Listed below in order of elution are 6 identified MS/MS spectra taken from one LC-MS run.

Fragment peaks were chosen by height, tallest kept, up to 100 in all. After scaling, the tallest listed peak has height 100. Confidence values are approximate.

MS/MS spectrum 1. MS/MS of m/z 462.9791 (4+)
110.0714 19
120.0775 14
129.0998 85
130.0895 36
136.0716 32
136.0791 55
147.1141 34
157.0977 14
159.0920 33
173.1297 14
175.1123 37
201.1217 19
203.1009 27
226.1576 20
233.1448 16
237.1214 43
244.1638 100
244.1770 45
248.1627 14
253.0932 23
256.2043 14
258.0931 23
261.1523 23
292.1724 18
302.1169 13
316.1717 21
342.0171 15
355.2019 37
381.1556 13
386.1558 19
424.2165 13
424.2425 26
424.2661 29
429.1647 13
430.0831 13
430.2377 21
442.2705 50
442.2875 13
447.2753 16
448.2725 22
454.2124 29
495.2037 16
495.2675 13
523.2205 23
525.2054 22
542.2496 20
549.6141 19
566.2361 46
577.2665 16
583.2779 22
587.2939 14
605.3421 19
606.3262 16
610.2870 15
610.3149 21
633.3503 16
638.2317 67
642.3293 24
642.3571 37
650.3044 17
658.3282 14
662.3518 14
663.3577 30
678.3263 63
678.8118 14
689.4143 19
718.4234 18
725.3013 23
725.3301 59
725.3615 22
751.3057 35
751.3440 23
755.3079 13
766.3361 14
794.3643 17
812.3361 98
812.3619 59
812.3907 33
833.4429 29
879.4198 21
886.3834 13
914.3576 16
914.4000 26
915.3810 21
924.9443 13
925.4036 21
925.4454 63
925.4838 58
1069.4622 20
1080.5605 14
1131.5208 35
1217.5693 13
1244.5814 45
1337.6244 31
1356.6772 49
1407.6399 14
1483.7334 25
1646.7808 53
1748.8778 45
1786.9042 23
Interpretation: TTYKPC(cam)QHDLYPTPK - secure
PTMs: carbamidomethylation on C6; Mass error: -0.2 ppm
Peak annotations:
244.1638,y2
678.3263,y11++
1646.7808,y13
442.2705,y4
1244.5814,b10
147.1141,y1
1337.6244,y11-H2O
833.4429,y7
203.1009,b2
1483.7334,y12
751.3440,b6
583.2779,y14+++
879.4198,b7
226.1576,y2-H2O
110.0714,Imm-H
549.6141,y13+++
718.4234,y6
794.3643,b13-H2O++
1080.5605,y9-H2O
1407.6399,b11
381.1556,int. QHD

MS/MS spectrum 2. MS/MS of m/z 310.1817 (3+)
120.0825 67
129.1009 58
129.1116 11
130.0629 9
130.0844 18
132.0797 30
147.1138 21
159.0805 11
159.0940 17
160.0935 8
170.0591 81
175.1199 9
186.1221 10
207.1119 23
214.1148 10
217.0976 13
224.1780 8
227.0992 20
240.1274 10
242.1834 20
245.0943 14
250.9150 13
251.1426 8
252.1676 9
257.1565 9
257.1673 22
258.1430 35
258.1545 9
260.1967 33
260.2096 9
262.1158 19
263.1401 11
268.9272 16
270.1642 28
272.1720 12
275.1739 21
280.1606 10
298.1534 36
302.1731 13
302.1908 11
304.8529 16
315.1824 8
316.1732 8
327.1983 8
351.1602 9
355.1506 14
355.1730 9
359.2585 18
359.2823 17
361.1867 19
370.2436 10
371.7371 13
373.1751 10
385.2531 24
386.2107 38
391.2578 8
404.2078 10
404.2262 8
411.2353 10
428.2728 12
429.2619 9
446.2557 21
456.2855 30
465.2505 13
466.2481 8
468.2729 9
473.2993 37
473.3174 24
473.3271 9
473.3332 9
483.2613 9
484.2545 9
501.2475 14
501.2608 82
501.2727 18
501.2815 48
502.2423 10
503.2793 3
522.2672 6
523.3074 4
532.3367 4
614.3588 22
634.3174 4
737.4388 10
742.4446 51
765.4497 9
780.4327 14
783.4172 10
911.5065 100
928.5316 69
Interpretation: WKLPEQK - secure
PTMs: none; Mass error: +5.9 ppm
Peak annotations:
501.2608,y4
928.5316,prec
742.4446,y6
386.2107,y3-H2O
298.1534,b2-NH3
258.1430,y2-NH3
614.3588,y5
275.1739,y2
147.1138,y1
130.0844,y1-NH3
159.0940,Imm-W
428.2728,b3
404.2078,y3
411.2353,b3-NH3
483.2613,y4-H2O
315.1824,b2

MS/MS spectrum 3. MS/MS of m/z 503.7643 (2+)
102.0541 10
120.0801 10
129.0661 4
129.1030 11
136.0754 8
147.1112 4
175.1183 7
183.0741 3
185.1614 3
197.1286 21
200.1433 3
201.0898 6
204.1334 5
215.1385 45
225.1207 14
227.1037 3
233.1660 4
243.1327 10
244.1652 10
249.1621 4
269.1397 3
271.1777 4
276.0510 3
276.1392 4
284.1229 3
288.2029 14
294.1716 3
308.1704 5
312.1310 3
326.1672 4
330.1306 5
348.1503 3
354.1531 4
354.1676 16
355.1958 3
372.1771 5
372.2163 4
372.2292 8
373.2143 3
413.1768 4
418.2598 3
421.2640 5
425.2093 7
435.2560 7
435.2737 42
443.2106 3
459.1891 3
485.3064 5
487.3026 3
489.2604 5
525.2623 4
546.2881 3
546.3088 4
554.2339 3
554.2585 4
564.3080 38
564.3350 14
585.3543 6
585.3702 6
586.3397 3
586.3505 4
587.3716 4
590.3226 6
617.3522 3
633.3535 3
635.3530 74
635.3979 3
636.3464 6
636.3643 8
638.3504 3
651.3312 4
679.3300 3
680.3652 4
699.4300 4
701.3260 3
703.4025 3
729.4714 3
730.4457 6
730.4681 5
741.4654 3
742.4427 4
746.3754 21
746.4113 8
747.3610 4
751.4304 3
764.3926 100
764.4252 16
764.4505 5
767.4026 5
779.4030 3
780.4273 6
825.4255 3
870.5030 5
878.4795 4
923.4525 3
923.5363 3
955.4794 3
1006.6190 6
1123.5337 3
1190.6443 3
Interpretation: EIEAEFLR - secure
PTMs: none; Mass error: +0.9 ppm
Peak annotations:
764.3926,y6
635.3530,y5
215.1385,a2
435.2737,y3
564.3080,y4
746.3754,y6-H2O
354.1676,b3-H2O
225.1207,b2-H2O
288.2029,y2
243.1327,b2
102.0541,a1
120.0801,Imm-F
175.1183,y1
425.2093,b4-H2O
330.1306,int. EAE
372.1771,b3
271.1777,y2-NH3
546.3088,y4-H2O
747.3610,y6-NH3
617.3522,y5-H2O
701.3260,b6-H2O
443.2106,b4

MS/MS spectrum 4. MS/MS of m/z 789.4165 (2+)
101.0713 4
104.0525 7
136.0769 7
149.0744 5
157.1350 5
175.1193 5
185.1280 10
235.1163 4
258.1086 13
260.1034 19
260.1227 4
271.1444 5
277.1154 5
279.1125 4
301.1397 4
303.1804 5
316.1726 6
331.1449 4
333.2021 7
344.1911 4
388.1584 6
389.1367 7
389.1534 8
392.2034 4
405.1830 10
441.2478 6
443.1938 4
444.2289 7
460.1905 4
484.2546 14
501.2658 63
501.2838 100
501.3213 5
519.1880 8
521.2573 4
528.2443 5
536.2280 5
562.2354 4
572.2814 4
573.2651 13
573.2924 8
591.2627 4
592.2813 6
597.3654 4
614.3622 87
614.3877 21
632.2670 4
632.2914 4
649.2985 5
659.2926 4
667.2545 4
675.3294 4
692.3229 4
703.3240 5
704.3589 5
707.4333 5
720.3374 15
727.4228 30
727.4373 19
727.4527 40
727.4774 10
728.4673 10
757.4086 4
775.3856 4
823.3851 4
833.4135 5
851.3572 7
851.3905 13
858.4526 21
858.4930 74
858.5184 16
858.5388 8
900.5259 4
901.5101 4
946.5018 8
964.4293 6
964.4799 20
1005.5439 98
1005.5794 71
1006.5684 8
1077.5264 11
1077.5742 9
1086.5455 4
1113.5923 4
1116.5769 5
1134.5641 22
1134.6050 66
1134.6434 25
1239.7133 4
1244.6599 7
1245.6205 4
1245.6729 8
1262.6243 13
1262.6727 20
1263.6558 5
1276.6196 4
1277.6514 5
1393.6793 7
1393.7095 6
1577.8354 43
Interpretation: LAMQEFMILPTGAR - secure
PTMs: none; Mass error: +5.0 ppm
Peak annotations:
501.2838,y5
1005.5439,y9
614.3622,y6
858.4930,y8
1134.6050,y10
1577.8354,prec
727.4527,y7
964.4799,b8
1262.6727,y11
720.3374,b6
484.2546,y5-NH3
258.1086,int. QE
851.3905,b7
573.2651,b5
1077.5264,b9
185.1280,b2
405.1830,int. QEF
389.1534,int. MQE
1245.6729,y11-H2O iso1
444.2289,b4
1244.6599,y11-H2O
104.0525,Imm-M
316.1726,b3
1393.7095,y12
175.1193,y1
303.1804,y3
703.3240,b6-NH3
157.1350,a2
1116.5769,y10-H2O
331.1449,int. AMQ
460.1905,int. AMQE
1245.6205,y11-NH3
823.3851,a7
101.0713,Imm-Q
392.2034,int. FMI

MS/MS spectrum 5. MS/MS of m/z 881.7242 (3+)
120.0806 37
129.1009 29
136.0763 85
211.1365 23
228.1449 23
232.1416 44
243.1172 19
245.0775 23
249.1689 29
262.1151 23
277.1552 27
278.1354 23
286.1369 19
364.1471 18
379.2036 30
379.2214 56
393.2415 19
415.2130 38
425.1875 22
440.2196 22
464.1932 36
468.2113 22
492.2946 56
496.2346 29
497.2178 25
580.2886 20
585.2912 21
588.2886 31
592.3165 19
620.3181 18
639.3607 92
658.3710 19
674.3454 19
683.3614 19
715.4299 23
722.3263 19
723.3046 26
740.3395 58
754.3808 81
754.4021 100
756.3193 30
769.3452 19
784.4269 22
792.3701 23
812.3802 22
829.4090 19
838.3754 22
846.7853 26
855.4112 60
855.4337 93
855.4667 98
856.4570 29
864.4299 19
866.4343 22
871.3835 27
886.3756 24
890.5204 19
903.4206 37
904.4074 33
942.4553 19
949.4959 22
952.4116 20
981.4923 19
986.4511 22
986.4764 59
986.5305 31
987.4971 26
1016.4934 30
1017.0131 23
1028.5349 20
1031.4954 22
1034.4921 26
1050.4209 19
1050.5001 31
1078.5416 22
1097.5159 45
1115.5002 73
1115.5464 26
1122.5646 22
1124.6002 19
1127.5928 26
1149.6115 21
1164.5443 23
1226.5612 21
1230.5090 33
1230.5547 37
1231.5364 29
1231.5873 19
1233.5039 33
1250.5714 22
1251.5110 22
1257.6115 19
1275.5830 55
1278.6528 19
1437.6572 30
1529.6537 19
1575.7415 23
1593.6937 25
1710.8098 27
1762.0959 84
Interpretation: YIYNGQYFNSYDEMTDFIFGR - secure
PTMs: none; Mass error: +3.2 ppm
Peak annotations:
855.4337,y7
639.3607,y5
136.0763,Imm-Y
754.3808,y6
1115.5002,y9
986.4764,y8
492.2946,y4
1097.5159,y9-H2O
232.1416,y2
120.0806,Imm-F
1230.5547,y10
1233.5039,b10-NH3
379.2036,y3
1231.5364,y20-H2O++
871.3835,y14++
277.1552,b2
1250.5714,b10
440.2196,b3
722.3263,b6-NH3

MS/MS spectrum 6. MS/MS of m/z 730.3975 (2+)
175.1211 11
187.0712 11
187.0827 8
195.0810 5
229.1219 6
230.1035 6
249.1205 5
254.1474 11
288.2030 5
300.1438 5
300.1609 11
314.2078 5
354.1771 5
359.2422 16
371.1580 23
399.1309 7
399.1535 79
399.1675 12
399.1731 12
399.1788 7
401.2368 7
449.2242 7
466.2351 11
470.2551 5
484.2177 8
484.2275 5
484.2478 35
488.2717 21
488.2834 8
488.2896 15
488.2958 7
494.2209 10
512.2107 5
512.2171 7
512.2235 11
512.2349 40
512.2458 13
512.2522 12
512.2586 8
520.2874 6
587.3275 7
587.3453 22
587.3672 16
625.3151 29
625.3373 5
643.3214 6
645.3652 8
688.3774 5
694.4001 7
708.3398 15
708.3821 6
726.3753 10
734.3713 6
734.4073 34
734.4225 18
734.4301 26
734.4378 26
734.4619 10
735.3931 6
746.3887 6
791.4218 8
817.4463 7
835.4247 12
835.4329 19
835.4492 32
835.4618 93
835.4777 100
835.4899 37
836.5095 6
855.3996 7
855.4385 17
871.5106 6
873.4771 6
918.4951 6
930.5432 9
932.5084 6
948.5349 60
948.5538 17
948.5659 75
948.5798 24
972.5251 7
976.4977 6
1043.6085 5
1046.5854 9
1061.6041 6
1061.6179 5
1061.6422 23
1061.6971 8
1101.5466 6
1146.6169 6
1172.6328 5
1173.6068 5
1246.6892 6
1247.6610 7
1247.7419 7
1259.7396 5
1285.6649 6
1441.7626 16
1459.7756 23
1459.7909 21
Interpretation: (pyro)-QTGEILTFVEAIR - secure
PTMs: cyclisation to pyroglutamate on the N-terminus; Mass error: +5.9 ppm
Peak annotations:
835.4618,y7
399.1535,b4
512.2349,b5
625.3151,b6
1061.6422,y9
371.1580,a4
1459.7756,prec
587.3453,y5
734.4225,y6
948.5538,y8
855.4385,b8-H2O
359.2422,y3
175.1211,y1
726.3753,b7
494.2209,b5-H2O
930.5432,y8-H2O
488.2834,y4
817.4463,y7-H2O
587.3275,y10-NH3++
1285.6649,b12
1101.5466,b10
1043.6085,y9-H2O
288.2030,y2

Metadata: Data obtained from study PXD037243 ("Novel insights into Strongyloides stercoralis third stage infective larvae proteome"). Sampled organism(s): Strongyloides stercoralis. The study characterises the proteome of Strongyloides stercoralis infective third-stage larvae (iL3) cultured from the stool of an infected person. Identified proteins were annotated by GO and InterPro terms and screened for low homology and predicted B-cell epitopes to propose serodiagnostic candidates. There is no comparison between conditions. 10,000 iL3 lysed in RapiGest/TEAB with sonication; reduced (TCEP), alkylated (iodoacetamide), trypsin-digested, C18 cleanup. Micro-LC (Halo C18) and nano-LC (PepMap C18) with TripleTOF 5600+ DDA; searched with ProteinPilot/Mascot against S. stercoralis UniProt. Sample details: material: infective third-stage larvae (iL3); time: 3 days agar plate culture; extract: RapiGest SF in TEAB lysate, tryptic digest. Digest: trypsin. Instrument: TripleTOF 5600.